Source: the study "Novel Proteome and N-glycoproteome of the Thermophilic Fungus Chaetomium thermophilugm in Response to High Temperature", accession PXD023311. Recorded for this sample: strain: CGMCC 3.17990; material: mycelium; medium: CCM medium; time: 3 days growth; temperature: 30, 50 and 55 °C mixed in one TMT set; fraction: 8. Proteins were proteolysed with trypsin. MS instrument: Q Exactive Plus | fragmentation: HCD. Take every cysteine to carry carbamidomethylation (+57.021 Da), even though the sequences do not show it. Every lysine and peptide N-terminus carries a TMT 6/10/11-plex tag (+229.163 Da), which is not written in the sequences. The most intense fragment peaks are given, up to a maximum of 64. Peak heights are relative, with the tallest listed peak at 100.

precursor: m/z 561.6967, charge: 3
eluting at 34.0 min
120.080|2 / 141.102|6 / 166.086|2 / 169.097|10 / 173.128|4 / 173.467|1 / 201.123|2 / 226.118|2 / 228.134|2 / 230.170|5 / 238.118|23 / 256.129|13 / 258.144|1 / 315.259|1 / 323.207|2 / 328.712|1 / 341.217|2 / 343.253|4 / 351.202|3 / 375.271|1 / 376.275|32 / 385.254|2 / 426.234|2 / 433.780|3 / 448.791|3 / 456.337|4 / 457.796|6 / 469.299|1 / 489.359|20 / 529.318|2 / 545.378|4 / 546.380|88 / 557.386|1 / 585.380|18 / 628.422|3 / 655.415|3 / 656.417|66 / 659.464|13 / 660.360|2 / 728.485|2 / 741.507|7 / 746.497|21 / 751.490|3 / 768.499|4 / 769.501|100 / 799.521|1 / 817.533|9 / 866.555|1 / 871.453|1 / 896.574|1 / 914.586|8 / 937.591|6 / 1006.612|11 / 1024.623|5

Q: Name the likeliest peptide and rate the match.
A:
* ILEALPASLGLK (99%)

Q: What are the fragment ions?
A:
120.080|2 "?" / 141.102|6 "int(PA-CO)" / 166.086|2 "?" / 169.097|10 "int(PA)" / 173.128|4 "int(SL-CO)" / 173.467|1 "?" / 201.123|2 "int(SL)" / 226.118|2 "?" / 228.134|2 "?" / 230.170|5 "cleaved tag" / 238.118|23 "int(PAS-H2O)" / 256.129|13 "int(PAS)" / 258.144|1 "int(SLG)" / 315.259|1 "a1" / 323.207|2 "?" / 328.712|1 "?" / 341.217|2 "?" / 343.253|4 "b1" / 351.202|3 "?" / 375.271|1 "?" / 376.275|32 "y1" / 385.254|2 "?" / 426.234|2 "int(PASLG)" / 433.780|3 "?" / 448.791|3 "y7-H2O++" / 456.337|4 "b2" / 457.796|6 "y7++" / 469.299|1 "?" / 489.359|20 "y2" / 529.318|2 "?" / 545.378|4 "?" / 546.380|88 "y3" / 557.386|1 "a3" / 585.380|18 "b3" / 628.422|3 "a4" / 655.415|3 "?" / 656.417|66 "b4" / 659.464|13 "y4" / 660.360|2 "?" / 728.485|2 "y5-H2O" / 741.507|7 "a5" / 746.497|21 "y5" / 751.490|3 "b5-H2O" / 768.499|4 "?" / 769.501|100 "b5" / 799.521|1 "y6-H2O" / 817.533|9 "y6" / 866.555|1 "b6" / 871.453|1 "?" / 896.574|1 "y7-H2O" / 914.586|8 "y7" / 937.591|6 "b7" / 1006.612|11 "b8-H2O" / 1024.623|5 "b8"

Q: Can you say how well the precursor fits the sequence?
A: We calculate m/z 561.6989, so the error is -3.9 ppm.

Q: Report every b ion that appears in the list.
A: b1, b2, b3, b4, b5, b6, b7 and b8.

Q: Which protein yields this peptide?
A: homoisocitrate dehydrogenase (CTHT_0055150, G0SBX6, Chaetomium thermophilum), residues 28 to 39.